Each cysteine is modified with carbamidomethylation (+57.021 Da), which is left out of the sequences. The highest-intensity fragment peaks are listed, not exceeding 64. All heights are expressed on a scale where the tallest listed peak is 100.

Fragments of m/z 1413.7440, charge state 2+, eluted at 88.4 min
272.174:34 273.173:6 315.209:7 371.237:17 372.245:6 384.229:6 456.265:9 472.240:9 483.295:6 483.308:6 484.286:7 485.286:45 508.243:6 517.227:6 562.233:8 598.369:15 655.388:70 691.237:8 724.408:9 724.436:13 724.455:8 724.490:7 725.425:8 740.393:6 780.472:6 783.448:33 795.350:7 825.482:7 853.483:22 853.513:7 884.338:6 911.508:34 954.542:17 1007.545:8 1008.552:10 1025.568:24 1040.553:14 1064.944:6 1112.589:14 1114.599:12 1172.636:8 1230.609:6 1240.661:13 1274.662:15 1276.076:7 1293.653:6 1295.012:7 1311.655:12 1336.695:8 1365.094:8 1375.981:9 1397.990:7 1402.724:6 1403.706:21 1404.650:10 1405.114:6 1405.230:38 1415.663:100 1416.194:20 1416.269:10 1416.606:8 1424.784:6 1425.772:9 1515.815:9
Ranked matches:
1. GVNVIQLETASGAAIQSFEGAQGINVPR (confidence 0.99)
Mods: none
Mass error: +2.2 ppm
Share of listed intensity explained: 54%
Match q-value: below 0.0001
Measured neutral mass: 2825.473 Da
Order not fixed by the main ion series: G1-I5, Q6-L7, G12-A13, S17-F18, G20-A21, P27-R28
Annotated peaks: 272.17 y2, 371.24 y3, 384.23 internal AAIQ, 472.24 internal QLET, 483.30 b5, 485.29 y4, 598.37 y5, 655.39 y6, 724.44 b7, 783.45 y7, 825.48 a8, 853.48 b8, 911.51 y9, 954.54 b9, 1007.55 b10-H2O, 1008.55 b10-NH3, 1025.57 b10, 1040.55 y10, 1112.59 b11, 1240.66 b13, 1274.66 y12, 1402.72 y13, 1405.23 prec-NH3^2+, 1424.78 b15, 1515.82 y14

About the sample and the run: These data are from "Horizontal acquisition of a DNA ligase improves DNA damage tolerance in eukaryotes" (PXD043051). The sample was sourced from Adineta vaga. Sample conditions: material: whole animal soluble protein extract. Protein cleavage by trypsin. Measurements were performed with timsTOF Pro as the instrument.